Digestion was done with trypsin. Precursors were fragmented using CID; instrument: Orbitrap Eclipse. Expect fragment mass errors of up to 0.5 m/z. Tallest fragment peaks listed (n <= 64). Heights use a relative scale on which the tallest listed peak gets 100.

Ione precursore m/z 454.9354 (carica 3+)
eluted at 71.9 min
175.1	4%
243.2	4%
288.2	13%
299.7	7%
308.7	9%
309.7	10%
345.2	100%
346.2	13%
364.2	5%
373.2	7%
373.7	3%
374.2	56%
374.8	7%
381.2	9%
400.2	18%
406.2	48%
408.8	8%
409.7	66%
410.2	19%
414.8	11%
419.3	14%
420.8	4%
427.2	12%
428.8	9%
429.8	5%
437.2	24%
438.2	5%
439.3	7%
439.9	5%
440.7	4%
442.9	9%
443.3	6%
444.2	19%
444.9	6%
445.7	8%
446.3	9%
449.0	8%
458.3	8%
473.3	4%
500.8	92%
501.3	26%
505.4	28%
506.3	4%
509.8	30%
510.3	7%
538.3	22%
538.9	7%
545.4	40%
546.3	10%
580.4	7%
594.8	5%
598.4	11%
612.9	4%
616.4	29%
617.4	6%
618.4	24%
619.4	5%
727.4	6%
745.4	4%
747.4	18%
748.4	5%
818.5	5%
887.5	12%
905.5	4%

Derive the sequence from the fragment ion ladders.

Precursor neutral mass is 1361.784 Da (m/z 454.9354, charge state 3+).

y series (read from the C-terminus; start 19.018, water plus a proton):
y1 175.1: +156.1 = R
y2 288.2: +113.1 = L/I
y3 345.2: +57.0 = G
y4 458.3: +113.1 = L/I
y5 545.4: +87.1 = S
y6 616.4: +71.0 = A
y7 745.4: +129.0 = E
Step from the final y ion to the whole peptide (MH+): 617.4 = an unresolved gap

b series, N-terminal residue first, counted from a proton (1.007):
b2 505.4: +504.4 = a mass that would fit A + E, or L/I + S, or T + V, after taking off the terminal +304.21
b3 618.4: +113.0 = L/I
b4 747.4: +129.0 = E
b5 818.5: +71.1 = A
b6 905.5: +87.0 = S

The steps fix {504.4}LEASLGLR, where a mass stands for residues that they leave open. L stands for leucine or isoleucine, which have the same mass.

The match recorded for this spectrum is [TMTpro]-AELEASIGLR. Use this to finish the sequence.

504.4: [TMTpro]-AE, 504.287 by calculation
Total: 1361.784 Da calculated, 1361.784 Da from the precursor.

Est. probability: 0.99
Matched peaks:
y_3	345.2
b_7-H2O++	500.8
b_5++	409.7
b_4++	374.2
y_5	545.4
b_7++	509.8
y_6	616.4
b_2	505.4
b_3	618.4
b_8++	538.3
b_6-H2O++	444.2
b_4	747.4
y_2	288.2
b_6-H2O	887.5
y_6-H2O	598.4
y_5 iso1	546.3
y_6++	308.7
y_4	458.3
y_7++	373.2
y_6 iso1	617.4
y_7-H2O	727.4
b_4 iso1	748.4
b_3 iso1	619.4
b_5	818.5
b_9++	594.8
b_2 iso1	506.3
y_7	745.4
y_1	175.1
b_6	905.5